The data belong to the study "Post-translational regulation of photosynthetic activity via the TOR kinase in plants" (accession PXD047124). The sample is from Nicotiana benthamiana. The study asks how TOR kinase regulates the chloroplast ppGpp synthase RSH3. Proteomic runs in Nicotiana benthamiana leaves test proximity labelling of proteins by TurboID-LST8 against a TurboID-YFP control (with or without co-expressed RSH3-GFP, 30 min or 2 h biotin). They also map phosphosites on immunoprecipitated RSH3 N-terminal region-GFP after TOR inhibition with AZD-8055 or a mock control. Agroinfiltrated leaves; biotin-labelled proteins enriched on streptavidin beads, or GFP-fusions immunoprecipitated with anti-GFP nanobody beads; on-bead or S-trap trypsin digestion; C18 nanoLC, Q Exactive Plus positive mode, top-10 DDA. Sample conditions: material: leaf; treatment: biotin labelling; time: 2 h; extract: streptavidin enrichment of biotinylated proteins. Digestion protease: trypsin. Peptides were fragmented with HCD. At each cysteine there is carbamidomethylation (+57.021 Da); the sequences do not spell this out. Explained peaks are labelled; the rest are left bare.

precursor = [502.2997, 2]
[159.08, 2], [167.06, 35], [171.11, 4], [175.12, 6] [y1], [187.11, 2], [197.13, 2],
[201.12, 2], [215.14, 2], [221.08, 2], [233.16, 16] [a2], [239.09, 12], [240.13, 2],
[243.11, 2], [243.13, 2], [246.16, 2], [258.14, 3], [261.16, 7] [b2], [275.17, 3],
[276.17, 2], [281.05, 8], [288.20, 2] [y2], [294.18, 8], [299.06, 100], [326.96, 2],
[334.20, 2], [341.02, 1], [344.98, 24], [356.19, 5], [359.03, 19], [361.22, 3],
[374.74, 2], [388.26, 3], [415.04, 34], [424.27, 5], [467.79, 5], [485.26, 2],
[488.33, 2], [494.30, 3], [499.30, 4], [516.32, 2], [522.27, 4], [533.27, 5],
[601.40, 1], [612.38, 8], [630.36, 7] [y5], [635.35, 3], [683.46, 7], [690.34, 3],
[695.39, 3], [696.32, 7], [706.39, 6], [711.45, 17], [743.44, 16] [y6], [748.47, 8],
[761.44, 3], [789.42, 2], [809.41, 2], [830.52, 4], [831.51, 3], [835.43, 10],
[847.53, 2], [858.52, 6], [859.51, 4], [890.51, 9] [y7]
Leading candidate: IFLENVIR - 80%
Observed mass: 1002.585 Da